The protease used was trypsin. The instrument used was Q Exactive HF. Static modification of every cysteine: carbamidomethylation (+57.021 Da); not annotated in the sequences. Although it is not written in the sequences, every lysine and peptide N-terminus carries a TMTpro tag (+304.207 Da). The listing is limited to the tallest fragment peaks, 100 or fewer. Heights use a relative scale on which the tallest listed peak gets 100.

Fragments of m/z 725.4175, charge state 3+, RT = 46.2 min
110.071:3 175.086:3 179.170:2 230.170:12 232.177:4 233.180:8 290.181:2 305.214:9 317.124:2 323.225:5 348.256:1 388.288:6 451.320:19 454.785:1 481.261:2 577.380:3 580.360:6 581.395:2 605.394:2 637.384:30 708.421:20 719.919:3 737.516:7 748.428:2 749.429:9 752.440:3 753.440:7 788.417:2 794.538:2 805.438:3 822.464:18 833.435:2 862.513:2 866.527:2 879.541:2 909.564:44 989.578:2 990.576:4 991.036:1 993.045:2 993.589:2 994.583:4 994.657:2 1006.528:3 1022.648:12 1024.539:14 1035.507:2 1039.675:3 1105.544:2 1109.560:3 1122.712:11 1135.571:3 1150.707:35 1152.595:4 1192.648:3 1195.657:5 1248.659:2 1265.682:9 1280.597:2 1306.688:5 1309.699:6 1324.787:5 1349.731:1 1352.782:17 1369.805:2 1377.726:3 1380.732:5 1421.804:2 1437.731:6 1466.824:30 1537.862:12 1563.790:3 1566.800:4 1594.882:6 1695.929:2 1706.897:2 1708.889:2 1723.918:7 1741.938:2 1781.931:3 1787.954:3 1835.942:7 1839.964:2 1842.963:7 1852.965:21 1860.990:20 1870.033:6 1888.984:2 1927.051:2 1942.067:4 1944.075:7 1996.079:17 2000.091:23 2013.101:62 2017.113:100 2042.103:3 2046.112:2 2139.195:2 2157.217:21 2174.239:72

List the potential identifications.
KGDLQW(ox)NAGEK
Estimated confidence: 90%

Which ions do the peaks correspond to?
451.320 [y1], 580.360 [y2], 637.384 [y3], 708.421 [y4], 822.464 [y5], 1024.539 [y6], 1152.595 [y7], 1265.682 [y8], 1437.731 [y10], 737.516 [b1], 794.538 [b2], 909.564 [b3], 1022.648 [b4], 1150.707 [b5], 1352.782 [b6], 1466.824 [b7], 1537.862 [b8], 1594.882 [b9], 1723.918 [b10], 805.438 [y5-NH3], 1006.528 [y6-H2O], 1135.571 [y7-NH3], 1248.659 [y8-NH3], 1706.897 [b10-NH3], 994.657 [a4], 1122.712 [a5], 1324.787 [a6], 1695.929 [a10], 2174.239 [parent], 305.214 [whole tag]

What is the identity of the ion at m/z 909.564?
The signal at m/z 909.564 corresponds to b3, namely the first 3 residues (KGD), charge 1+.

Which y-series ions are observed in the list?
y1, y2, y3, y4, y5, y6, y7, y8 and y10.